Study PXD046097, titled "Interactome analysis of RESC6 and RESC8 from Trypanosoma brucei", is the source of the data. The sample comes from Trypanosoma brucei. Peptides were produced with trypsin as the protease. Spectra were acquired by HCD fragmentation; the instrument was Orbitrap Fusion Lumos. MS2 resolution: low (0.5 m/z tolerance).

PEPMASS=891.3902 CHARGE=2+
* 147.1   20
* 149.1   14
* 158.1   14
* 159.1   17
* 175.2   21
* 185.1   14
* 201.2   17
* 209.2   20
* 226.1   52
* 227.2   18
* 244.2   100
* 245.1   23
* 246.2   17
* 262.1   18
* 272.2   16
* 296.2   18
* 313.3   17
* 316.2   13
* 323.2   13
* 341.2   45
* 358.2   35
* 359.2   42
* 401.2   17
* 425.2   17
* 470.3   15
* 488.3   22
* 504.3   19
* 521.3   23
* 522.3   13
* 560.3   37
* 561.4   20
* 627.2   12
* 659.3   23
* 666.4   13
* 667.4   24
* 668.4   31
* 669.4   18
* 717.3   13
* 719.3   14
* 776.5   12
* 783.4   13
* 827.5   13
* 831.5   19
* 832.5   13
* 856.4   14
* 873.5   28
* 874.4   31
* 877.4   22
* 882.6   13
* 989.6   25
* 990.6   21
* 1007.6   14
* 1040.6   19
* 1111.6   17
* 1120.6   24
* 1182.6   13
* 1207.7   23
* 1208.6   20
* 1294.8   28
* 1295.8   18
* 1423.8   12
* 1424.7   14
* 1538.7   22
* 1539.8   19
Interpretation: DKDESSMSAYFYNPK
Match confidence: 99%
Modifications: none
Bond coverage: 10 of 14
Measured neutral mass: 1780.766 Da
Residues whose order the peaks leave open: D1-D3, S8-A9, N13-P14
Peak identities: 147.1 -> y1, 226.1 -> b2-H2O or y2-H2O, 244.2 -> y2 or b2, 341.2 -> b3-H2O, 358.2 -> y3, 359.2 -> b3, 470.3 -> b4-H2O, 488.3 -> b4, 504.3 -> y4-NH3, 521.3 -> y4, 668.4 -> y5, 669.4 -> y5 isotope, 831.5 -> y6, 882.6 -> p-H2O++, 989.6 -> y8, 1120.6 -> y9, 1207.7 -> y10, 1208.6 -> y10 isotope, 1423.8 -> y12, 1424.7 -> b12, 1538.7 -> y13 or b13